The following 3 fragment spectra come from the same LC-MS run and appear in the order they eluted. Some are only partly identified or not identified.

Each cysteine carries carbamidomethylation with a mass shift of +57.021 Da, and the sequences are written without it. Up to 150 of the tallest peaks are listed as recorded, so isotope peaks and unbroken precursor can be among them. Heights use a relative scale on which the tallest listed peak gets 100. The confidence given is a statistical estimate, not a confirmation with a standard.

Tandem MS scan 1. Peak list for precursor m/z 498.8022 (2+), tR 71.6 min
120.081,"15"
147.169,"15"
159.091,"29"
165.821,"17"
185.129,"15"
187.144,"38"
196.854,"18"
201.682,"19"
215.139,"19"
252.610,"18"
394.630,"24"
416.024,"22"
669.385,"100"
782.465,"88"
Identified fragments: 782.465 (y7), 215.139 (b2 +TL), 187.144 (a2)
Ranked matches:
1. TLALAKSHR	0.30

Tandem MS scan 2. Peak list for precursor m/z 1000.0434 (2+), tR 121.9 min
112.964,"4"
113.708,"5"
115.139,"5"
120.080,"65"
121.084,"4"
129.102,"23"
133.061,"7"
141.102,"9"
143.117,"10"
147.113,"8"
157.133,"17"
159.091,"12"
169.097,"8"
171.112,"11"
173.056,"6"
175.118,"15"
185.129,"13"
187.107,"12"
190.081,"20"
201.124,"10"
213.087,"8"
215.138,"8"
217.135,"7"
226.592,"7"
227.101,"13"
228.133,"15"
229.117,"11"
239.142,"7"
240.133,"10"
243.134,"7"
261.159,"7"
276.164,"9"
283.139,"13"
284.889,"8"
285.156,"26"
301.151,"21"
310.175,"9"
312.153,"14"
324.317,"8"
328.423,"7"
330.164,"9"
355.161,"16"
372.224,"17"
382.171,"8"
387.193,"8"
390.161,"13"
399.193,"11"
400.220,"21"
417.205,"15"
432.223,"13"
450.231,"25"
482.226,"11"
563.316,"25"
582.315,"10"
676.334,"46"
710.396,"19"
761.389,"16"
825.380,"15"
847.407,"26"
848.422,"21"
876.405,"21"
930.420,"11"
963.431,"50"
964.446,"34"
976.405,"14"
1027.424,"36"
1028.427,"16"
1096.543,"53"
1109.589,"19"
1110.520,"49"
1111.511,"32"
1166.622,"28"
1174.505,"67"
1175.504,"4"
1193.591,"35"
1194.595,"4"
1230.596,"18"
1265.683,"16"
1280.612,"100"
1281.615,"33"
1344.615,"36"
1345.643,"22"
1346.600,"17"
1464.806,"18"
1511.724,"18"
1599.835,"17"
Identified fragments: 133.061 (y1 +N), 190.081 (y2 +G), 417.205 (y5 +GGL), 1599.835 (y16), 187.107 (b2 +VS), 301.151 (b3 +N), 400.220 (b4 +V), 1109.589 (b10), 1166.622 (b11 +G), 1265.683 (b12 +V), 173.056 (y2-NH3), 285.156 (y3-H2O), 169.097 (b2-H2O), 283.139 (b3-H2O), 372.224 (a4), 120.080 (F immonium), 159.091 (W immonium), 121.084 (F immonium iso1)
Ranked matches:
1. VSNVKPGQWLGVFGIGGLGN	0.90
Modifications: none; Mass error: +1.8 ppm; Share of listed intensity explained: 21%

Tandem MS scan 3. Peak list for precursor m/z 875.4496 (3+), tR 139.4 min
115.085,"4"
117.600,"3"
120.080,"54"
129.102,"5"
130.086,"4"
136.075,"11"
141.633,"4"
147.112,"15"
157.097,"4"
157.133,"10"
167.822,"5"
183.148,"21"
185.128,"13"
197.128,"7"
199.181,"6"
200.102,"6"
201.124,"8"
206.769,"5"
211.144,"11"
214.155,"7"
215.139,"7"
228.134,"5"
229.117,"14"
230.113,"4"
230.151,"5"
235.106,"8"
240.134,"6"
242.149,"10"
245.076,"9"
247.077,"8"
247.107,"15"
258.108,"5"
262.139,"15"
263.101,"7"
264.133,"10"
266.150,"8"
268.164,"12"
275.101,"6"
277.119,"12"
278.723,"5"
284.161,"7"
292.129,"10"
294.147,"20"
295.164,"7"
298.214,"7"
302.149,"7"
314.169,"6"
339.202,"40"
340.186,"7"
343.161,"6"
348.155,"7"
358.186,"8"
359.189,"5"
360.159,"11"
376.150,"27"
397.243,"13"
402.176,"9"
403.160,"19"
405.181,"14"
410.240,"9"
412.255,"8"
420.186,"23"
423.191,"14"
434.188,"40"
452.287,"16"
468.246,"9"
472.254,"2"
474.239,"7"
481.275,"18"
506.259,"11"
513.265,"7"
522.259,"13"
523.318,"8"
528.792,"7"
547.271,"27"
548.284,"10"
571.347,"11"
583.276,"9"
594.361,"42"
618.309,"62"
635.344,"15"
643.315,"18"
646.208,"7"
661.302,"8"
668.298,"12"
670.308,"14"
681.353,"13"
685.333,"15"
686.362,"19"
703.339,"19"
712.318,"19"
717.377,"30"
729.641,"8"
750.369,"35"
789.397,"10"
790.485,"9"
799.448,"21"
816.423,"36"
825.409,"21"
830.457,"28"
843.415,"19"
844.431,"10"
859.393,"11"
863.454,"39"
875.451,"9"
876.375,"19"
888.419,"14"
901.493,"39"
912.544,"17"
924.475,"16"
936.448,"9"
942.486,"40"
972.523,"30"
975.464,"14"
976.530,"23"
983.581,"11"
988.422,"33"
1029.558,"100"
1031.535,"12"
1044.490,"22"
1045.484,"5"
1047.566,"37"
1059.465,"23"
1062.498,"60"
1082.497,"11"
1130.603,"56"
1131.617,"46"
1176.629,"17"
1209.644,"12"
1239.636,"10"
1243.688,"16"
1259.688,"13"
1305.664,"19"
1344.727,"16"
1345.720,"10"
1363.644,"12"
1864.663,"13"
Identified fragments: 147.112 (y1 +K), 262.139 (y2 +D), 434.188 (y4 +GD), 547.271 (y5 +L), 618.309 (y6 +A), 717.377 (y7 +V), 830.457 (y8 +I), 901.493 (y9 +A), 972.523 (y10 +A), 1029.558 (y11 +G), 1130.603 (y12 +T), 1243.688 (y13 +L), 1344.727 (y14 +T), 292.129 (b2 +QY), 420.186 (b3 +Q), 703.339 (b6 +PSV), 816.423 (b7 +I), 1062.498 (b9 +MD), 129.102 (y1-H2O), 130.086 (y1-NH3), 1239.636 (y24-H2O++), 275.101 (b2-NH3), 402.176 (b3-H2O), 403.160 (b3-NH3), 685.333 (b6-H2O), 1044.490 (b9-H2O), 1363.644 (b12-H2O), 264.133 (a2), 875.451 (prec+++), 157.133 (internal-AI-CO), 185.128 (internal-AI), 197.128 (internal-TL-H2O), 200.102 (internal-GAA), 215.139 (internal-TL), 230.113 (internal-TGA), 235.106 (internal-DF-CO), 242.149 (internal-ALG), 263.101 (internal-DF), 266.150 (internal-PSV-H2O), 284.161 (internal-PSV), 360.159 (internal-IMD), 397.243 (internal-PSVI), 643.315 (internal-PSVIMD), 120.080 (F immonium), 136.075 (Y immonium), 1045.484 (b9-H2O iso1), 1345.720 (y14 iso1)
Ranked matches:
1. QYQPSVIMDFATLTGAAIVALGDDK	0.99
Modifications: none; Mass error: +2.5 ppm; Share of listed intensity explained: 44%

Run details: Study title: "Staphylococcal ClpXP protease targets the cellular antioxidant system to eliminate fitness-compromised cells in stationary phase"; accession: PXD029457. Origin (species): Staphylococcus aureus. 100 µg protein reduced (DTT), alkylated (iodoacetamide), trypsin digested, C18 cleaned; 500 ng on 50 cm PepMap C18 nanoLC, 155 min gradient; Orbitrap Fusion Lumos DDA, HCD, MS1 120k, MS2 30k. For digestion, trypsin was used. Recorded on Orbitrap Fusion Lumos.